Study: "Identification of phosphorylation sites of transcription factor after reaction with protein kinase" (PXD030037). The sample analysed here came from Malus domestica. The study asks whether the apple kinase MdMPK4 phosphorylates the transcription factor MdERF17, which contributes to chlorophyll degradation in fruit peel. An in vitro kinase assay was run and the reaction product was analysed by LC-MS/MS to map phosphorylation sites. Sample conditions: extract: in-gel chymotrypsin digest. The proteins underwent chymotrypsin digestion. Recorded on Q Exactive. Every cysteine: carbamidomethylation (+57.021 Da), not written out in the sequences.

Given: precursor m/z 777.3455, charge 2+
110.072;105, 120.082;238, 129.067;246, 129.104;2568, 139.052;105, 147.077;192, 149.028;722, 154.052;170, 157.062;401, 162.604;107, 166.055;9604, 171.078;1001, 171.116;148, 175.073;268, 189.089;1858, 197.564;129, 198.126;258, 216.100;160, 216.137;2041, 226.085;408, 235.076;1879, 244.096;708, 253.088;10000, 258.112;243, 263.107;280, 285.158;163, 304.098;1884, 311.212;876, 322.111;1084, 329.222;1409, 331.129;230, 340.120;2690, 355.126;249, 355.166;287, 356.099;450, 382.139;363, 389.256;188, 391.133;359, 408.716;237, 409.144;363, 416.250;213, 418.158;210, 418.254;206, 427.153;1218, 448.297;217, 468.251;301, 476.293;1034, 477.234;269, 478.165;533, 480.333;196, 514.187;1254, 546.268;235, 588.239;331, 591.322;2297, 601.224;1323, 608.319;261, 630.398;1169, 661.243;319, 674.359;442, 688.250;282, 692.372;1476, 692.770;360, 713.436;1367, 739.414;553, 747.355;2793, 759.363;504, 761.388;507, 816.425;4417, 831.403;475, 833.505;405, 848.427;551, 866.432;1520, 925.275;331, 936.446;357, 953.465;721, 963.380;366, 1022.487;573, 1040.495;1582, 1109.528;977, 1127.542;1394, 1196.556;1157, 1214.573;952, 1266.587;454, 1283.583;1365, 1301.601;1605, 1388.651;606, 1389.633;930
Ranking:
#1 SKIFDTSSSSSSSSM[Oxidation] (confident, 99%)
Modifications: oxidation on M15; Elemental formula: C61H100N16O29S; Calculated mass: 1552.6563 Da; Precursor error: +13.0 ppm; Share of listed intensity explained: 68%; Bonds covered: 12 of 14; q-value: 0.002; Peptide ends: one end was not made by the enzyme; Order not fixed by the main ion series: S1-K2
Assignments: 120.082 immonium F | 147.077 int SS-CO | 157.062 int SS-H2O | 166.055 y1 | 175.073 int SS | 189.089 y2-CH4SO | 198.126 b2-H2O | 216.137 b2 | 235.076 y2-H2O | 253.088 y2 | 263.107 int FD | 311.212 b3-H2O | 322.111 y3-H2O | 329.222 b3 | 340.120 y3 | 389.256 int KIF | 409.144 y4-H2O | 427.153 y4 | 448.297 a4 | 476.293 b4 | 477.234 b9++ | 514.187 y5 | 591.322 b5 | 601.224 y6 | 674.359 b6-H2O | 688.250 y7 | 692.372 b6 | 761.388 b7-H2O | 848.427 b8-H2O | 866.432 b8 | 936.446 b9-NH3 | 953.465 b9 | 963.380 y10 | 1022.487 b10-H2O | 1040.495 b10 | 1109.528 b11-H2O | 1127.542 b11 | 1196.556 b12-H2O | 1214.573 b12 | 1283.583 b13-H2O | 1301.601 b13 | 1388.651 b14